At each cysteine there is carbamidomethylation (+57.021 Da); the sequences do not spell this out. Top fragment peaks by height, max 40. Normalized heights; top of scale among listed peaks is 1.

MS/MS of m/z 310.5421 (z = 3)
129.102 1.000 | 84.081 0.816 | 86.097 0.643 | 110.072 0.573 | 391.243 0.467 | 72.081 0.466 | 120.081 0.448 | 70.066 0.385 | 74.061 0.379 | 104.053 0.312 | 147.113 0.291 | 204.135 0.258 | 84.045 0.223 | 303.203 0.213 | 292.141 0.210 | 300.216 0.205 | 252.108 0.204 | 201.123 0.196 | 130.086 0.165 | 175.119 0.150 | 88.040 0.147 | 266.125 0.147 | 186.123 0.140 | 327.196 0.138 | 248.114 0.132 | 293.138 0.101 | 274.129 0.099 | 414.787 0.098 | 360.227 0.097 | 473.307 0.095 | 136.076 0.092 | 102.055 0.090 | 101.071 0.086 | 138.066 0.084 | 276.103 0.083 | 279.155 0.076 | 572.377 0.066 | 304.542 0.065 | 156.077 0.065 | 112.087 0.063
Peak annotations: 147.113 (y(1) +K), 74.061 (y(1)++), 204.135 (y(2) +G), 303.203 (y(3) +V), 473.307 (y(5) +GI), 572.377 (y(6) +V), 414.787 (y(8)++ +KK), 129.102 (y(1)-H2O), 130.086 (y(1)-NH3), 186.123 (y(2)-H2O), 304.542 (parent-H2O+++), 72.081 (imm. V), 84.081 (imm. K-NH3), 86.097 (imm. L/I)
ID: TKKVGIVGK (firm)
PTMs: none; Mass error: -2.7 ppm; Backbone bonds with an ion: 6 of 8; Protein match: Large ribosomal subunit protein eL43 (RPL37A, P61513); Residues: 5-13; Protein's organism: Homo sapiens; Order taken from the database: G5-I6

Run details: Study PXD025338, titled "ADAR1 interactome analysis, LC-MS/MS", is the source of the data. Species sampled: Homo sapiens. Conditions of this sample: strain: HEK-293T; material: cells. The protein sample was treated with trypsin for digestion. The instrument was Q Exactive, and the fragmentation method was HCD.